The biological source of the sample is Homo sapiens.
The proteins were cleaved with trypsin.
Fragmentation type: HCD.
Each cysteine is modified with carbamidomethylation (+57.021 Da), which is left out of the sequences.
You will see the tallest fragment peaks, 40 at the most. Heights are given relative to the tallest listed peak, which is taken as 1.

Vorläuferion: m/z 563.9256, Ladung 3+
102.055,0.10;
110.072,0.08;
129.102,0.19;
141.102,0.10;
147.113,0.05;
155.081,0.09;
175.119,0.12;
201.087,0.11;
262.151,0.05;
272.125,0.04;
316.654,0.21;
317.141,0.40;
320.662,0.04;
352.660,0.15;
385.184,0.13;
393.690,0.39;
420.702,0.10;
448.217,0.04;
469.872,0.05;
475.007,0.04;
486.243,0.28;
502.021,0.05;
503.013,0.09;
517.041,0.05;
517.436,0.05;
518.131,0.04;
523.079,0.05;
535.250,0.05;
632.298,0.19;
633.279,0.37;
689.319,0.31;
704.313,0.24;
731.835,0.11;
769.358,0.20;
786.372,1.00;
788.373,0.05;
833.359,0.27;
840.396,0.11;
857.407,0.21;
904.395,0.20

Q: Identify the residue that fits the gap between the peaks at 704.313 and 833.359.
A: With a residue mass of 129.043, glutamate (E) matches the gap of 129.046.

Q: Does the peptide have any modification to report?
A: Affirmative: oxidation on M7.

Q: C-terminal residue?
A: R, that is, arginine.

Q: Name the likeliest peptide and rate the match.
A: RGGSGAM(+15.99)AEAPGPSGESR [confident]

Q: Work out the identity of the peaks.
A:
175.119	y1
262.151	y2
448.217	y4
535.250	y5
632.298	y6
316.654	y6^2+
689.319	y7
786.372	y8
393.690	y8^2+
857.407	y9
486.243	b6
633.279	b7
317.141	b7^2+
704.313	b8
352.660	b8^2+
833.359	b9
904.395	b10
769.358	y8-NH3
385.184	y8-NH3^2+
840.396	y9-NH3
420.702	y9-NH3^2+
155.081	PG internal
201.087	AE internal
272.125	AEA internal
102.055	immonium E

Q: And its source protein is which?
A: Testis-specific H1 histone (H1-7, Q75WM6), residues 16 to 33.

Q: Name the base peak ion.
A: m/z 786.372, ion y8, the last 8 residues (PGPSGESR), charge 1+.

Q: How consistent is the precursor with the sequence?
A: The calculated value is m/z 563.9252, and the resulting error is +0.8 ppm.

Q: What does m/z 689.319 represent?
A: The peak at m/z 689.319 comes from y7, that is, the last 7 residues (GPSGESR), charge 1+.